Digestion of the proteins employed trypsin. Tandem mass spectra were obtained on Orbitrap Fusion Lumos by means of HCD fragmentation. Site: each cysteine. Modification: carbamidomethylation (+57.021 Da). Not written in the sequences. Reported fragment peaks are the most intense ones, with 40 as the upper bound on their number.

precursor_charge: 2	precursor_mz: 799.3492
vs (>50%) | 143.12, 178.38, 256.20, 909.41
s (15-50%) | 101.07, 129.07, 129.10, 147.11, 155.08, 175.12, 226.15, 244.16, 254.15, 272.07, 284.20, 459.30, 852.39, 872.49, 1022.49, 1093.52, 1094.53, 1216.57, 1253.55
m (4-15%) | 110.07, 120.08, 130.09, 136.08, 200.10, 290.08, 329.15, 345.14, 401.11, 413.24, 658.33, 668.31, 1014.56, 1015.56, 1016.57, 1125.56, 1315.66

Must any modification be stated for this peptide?
No modification to report.

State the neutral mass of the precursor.
1596.684 Da, from (m/z − 1.00728) × 2.

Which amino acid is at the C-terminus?
The residue is arginine (R).

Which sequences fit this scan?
{"TDQCALGPSFWCR": "confident, 99%"}

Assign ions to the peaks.
101.07 [imm Q] | 120.08 [imm F] | 175.12 [y1] | 345.14 [b3] | 852.39 [y6] | 909.41 [y7] | 1022.49 [y8] | 1093.52 [y9] | 1094.53 [y9 13C] | 1253.55 [y10]

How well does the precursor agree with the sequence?
The expected m/z is 799.3479, making the error +1.6 ppm.

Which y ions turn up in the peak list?
y1, y6, y7, y8, y9 and y10.

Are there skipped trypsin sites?
Count: 0.